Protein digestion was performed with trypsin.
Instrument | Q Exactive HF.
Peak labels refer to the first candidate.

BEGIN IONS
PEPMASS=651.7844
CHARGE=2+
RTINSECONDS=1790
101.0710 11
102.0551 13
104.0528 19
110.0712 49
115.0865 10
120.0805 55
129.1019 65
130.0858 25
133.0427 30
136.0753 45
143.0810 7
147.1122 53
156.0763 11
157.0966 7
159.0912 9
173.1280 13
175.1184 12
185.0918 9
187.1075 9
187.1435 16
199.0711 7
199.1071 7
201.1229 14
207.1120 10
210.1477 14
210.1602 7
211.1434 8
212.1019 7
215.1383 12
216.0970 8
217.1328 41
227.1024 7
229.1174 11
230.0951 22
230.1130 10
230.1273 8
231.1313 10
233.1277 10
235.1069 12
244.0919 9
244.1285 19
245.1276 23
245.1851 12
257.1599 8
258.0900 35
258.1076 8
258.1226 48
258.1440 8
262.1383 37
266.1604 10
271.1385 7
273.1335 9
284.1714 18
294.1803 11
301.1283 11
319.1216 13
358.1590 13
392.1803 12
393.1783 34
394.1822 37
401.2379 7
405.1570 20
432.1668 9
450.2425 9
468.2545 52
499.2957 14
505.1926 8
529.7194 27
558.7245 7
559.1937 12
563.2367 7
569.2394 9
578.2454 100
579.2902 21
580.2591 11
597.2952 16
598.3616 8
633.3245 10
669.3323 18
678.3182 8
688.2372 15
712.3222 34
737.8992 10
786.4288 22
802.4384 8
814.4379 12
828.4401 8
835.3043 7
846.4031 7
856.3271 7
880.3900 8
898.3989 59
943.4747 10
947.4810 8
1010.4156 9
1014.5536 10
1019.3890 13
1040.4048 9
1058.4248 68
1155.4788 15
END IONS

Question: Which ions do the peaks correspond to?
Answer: y1 (147.1122); y2 (284.1714); y4 (468.2545); y5 (597.2952); y6 (712.3222); y7 (898.3989); y8 (1058.4248); y8++ (529.7194); y9 (1155.4788); y9++ (578.2454); b2 (245.1276); b3 (405.1570); b6 (835.3043); b8 (1019.3890); y1-H2O (129.1019); y1-NH3 (130.0858); y2-H2O (266.1604); y4-H2O (450.2425); y5-H2O (579.2902); y7-H2O (880.3900); y9-H2O++ (569.2394); a2 (217.1328); int. PS-CO (157.0966); int. PS (185.0918); int. EP-CO (199.1071); int. EP (227.1024); int. PC(+57.02)-CO (230.0951); int. PC(+57.02) (258.0900); int. PC(+57.02)WD (559.1937); int. PC(+57.02)WDE (688.2372); imm(E) (102.0551); imm(H) (110.0712); imm(F) (120.0805); imm(C(cam)) (133.0427); imm(W) (159.0912)

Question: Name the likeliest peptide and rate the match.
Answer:
1. FPC(+57.02)WDEPSHK (99%)

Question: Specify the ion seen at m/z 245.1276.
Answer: The peak at m/z 245.1276 comes from b2, that is, the first 2 residues (FP), charge 1+.

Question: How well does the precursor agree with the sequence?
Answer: Taking 651.7822 as the calculated m/z, the error equals +3.3 ppm.